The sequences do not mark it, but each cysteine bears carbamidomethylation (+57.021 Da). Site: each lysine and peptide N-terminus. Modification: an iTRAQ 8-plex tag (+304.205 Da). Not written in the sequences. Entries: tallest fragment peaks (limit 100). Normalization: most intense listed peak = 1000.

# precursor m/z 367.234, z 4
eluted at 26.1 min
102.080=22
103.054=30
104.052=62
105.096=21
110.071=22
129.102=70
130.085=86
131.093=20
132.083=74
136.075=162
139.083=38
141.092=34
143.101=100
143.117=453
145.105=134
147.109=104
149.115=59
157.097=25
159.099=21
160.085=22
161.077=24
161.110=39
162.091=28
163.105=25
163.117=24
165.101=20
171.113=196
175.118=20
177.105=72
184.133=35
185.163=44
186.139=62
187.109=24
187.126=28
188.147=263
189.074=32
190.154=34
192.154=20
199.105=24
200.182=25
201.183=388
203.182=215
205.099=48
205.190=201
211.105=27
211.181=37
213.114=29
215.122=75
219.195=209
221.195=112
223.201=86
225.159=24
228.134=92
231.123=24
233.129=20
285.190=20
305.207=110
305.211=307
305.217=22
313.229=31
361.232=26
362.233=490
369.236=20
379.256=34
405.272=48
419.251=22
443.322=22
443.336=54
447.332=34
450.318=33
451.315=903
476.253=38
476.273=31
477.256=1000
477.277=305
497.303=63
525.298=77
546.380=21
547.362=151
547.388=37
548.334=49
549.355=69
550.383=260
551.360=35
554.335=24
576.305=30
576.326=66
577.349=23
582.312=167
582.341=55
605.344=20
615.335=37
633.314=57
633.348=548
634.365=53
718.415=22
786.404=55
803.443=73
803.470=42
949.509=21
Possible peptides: {"GDVGLGLVK": "99%"}
Modifications: only the fixed ones
Chemical formula: C52[13C]14H116N16[15N]2O18
Intensity explained: 39%
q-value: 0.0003
Species: Felis catus
Peaks accounted for:
m/z 228.134: internal-GLG
m/z 305.211: whole tag
m/z 362.233: b1
m/z 451.315: y1
m/z 477.256: b2
m/z 548.334: a3
m/z 550.383: y2
m/z 576.326: b3
m/z 615.335: b4-H2O
m/z 633.348: b4
m/z 803.443: b6

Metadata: The sample was prepared from Felis catus. Conditions of this sample: time: 7 days post-infection. Enzyme: trypsin. Acquired on TripleTOF 5600.